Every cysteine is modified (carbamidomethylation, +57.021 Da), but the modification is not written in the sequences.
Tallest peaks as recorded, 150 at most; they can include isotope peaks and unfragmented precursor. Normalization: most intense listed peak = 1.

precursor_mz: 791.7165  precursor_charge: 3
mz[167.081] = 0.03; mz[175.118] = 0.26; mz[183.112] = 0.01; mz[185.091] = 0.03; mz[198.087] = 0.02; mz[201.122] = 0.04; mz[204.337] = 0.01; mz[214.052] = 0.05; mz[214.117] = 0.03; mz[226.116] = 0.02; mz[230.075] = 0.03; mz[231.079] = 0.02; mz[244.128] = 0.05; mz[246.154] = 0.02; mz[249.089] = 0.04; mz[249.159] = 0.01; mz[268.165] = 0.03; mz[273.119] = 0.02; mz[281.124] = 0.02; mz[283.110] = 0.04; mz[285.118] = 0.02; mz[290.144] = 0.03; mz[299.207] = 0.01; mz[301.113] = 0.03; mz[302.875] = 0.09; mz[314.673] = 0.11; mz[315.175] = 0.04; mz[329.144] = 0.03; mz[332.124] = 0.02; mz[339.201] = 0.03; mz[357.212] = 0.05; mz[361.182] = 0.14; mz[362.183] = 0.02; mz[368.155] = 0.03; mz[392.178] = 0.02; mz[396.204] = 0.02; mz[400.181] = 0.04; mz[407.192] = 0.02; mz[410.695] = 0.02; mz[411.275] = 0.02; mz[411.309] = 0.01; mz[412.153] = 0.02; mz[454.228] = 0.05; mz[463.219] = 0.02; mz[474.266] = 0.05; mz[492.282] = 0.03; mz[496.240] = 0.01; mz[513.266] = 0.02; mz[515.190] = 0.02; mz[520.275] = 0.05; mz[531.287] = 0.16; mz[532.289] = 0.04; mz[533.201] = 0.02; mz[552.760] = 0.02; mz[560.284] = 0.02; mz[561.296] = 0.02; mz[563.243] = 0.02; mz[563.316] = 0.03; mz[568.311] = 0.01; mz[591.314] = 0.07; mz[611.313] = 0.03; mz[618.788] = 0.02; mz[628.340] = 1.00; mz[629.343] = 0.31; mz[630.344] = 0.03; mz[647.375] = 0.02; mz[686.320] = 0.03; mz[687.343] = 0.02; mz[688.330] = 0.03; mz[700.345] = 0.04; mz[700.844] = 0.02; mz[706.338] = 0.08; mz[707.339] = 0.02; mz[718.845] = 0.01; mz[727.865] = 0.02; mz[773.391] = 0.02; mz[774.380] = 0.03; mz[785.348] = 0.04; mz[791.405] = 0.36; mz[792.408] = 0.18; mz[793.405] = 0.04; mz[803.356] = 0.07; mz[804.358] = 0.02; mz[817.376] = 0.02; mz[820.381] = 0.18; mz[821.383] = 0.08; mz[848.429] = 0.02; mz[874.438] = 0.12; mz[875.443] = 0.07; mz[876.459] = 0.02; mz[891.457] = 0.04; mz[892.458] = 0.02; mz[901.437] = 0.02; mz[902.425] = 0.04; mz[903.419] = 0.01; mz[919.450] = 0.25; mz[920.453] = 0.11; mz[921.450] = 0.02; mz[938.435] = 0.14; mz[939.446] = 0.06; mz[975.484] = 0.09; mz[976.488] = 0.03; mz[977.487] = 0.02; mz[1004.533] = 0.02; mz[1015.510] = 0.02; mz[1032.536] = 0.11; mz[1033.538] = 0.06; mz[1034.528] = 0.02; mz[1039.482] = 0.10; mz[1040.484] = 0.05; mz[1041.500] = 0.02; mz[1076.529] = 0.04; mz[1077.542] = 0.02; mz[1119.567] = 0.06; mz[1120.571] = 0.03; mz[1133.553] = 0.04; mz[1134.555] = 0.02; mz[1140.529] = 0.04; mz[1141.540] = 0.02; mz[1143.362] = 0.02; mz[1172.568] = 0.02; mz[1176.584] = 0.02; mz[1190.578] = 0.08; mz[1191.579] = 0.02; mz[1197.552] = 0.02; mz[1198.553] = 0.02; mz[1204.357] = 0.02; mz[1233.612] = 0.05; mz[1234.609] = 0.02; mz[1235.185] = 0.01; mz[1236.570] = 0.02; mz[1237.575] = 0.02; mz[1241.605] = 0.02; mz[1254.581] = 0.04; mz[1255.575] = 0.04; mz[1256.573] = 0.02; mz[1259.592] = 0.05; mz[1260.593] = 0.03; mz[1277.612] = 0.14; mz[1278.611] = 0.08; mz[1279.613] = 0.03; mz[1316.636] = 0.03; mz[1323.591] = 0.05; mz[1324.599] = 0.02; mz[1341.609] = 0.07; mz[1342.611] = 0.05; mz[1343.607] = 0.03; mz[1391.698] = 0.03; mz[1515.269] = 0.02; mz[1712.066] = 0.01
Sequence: [Acetyl]-KDLYANTALSGGTTM[Oxidation]YPGIADR
Conf.: 0.90
Other contenders: K[Acetyl]DLYANTALSGGTTM[Oxidation]YPGIADR [0.05]
Positional isomers that this scan does not fully resolve.
Modifications: acetylation on the N-terminus and oxidation on M15; Formula: C102H161N27O36S; Theoretical neutral mass: 2372.1318 Da; Intensity explained: 66%; Source protein: Actin, cytoplasmic 1 (Actb, Q3UAA9); Organism: Mus musculus; Precursor neutral mass: 2372.128 Da
Assignments under the best match: y(1) at 175.118; internal LS-H2O at 183.112; internal LS at 201.122; internal TM[Oxidation]-H2O at 231.079; internal TM[Oxidation] at 249.089; internal PGI at 268.165; y(2)-NH3 at 273.119; y(2) at 290.144; y(6) 2+ at 314.673; y(6) 2+ iso1 at 315.175; internal PGIA at 339.201; y(3) at 361.182; y(3) iso1 at 362.183; internal DLY at 392.178; y(7) 2+ at 396.204; internal TM[Oxidation]Y at 412.153; internal PGIAD at 454.228; internal DLYA at 463.219; y(4) at 474.266; y(5) at 531.287; y(5) iso1 at 532.289; b(10) 2+ at 560.284; y(6)-NH3 at 611.313; y(12)-H2O 2+ at 618.788; y(6) at 628.340; y(6) iso1 at 629.343; y(6) iso2 at 630.344; y(14)-H2O 2+ at 718.845; y(7)-H2O at 773.391; y(7)-NH3 at 774.380; y(8)-CH4SO at 874.438; y(8)-CH4SO iso1 at 875.443; a(8) at 891.457; a(8) iso1 at 892.458; b(8)-H2O at 901.437; b(8)-NH3 at 902.425; b(8) at 919.450; b(8) iso1 at 920.453; b(8) iso2 at 921.450; y(8) at 938.435; y(8) iso1 at 939.446; y(9)-CH4SO at 975.484; y(9)-CH4SO iso1 at 976.488; y(9)-CH4SO iso2 at 977.487; a(9) at 1004.533; b(9)-NH3 at 1015.510; b(9) at 1032.536; b(9) iso1 at 1033.538; y(9) at 1039.482; y(9) iso1 at 1040.484; y(10)-CH4SO at 1076.529; y(10)-CH4SO iso1 at 1077.542; b(10) at 1119.567; b(10) iso1 at 1120.571; y(11)-CH4SO at 1133.553; y(11)-CH4SO iso1 at 1134.555; y(10) at 1140.529; y(10) iso1 at 1141.540; b(11) at 1176.584; y(12)-CH4SO at 1190.578; y(12)-CH4SO iso1 at 1191.579; y(11) at 1197.552; y(11) iso1 at 1198.553; b(12) at 1233.612; b(12) iso1 at 1234.609; y(12)-H2O at 1236.570; y(12)-H2O iso1 at 1237.575; y(12) at 1254.581; y(12) iso1 at 1255.575; y(12) iso2 at 1256.573; y(13)-CH4SO at 1277.612; y(13)-CH4SO iso1 at 1278.611; y(13)-CH4SO iso2 at 1279.613; b(13)-H2O at 1316.636; y(13)-H2O at 1323.591; y(13)-H2O iso1 at 1324.599; y(13) at 1341.609; y(13) iso1 at 1342.611; y(13) iso2 at 1343.607

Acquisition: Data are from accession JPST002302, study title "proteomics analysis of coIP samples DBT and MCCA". Sample origin: Mus musculus. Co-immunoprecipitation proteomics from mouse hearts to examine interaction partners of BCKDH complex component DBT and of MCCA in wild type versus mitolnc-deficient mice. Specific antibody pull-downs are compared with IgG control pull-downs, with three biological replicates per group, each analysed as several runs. Recorded for this sample: genotype: wild type; treatment: IgG control pull-down. Protease for the digest: trypsin. These are HCD spectra acquired on Q Exactive.